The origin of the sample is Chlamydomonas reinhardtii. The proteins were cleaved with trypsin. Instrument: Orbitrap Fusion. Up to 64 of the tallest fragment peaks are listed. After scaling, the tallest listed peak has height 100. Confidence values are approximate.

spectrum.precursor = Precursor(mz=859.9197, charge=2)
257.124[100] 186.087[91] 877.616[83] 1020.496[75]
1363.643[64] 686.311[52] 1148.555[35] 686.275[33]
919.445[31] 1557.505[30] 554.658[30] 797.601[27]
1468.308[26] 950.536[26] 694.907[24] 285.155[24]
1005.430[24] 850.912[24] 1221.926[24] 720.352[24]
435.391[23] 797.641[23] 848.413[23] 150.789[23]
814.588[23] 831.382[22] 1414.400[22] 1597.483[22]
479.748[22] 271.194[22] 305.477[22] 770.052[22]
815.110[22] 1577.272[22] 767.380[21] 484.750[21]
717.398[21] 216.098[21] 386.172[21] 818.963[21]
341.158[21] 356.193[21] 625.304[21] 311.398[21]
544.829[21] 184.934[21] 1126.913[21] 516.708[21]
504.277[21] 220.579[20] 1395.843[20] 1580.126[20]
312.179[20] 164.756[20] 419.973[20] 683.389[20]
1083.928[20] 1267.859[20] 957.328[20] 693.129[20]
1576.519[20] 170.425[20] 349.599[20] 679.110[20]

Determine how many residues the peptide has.
Residue count: 18.

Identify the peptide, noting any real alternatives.
1) NAAVNTQTAQTDAASGAK, probability 99%

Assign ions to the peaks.
  186.09 b2
  216.10 int ASG
  257.12 b3
  285.16 int AVN
  356.19 b4
  504.28 y6
  625.30 y13^2
  720.35 y8
  767.38 y16^2
  831.38 y9-NH3
  848.41 y9
  850.91 precursor-H2O^2
  919.45 y10
  1020.50 y11
  1148.56 y12
  1363.64 y14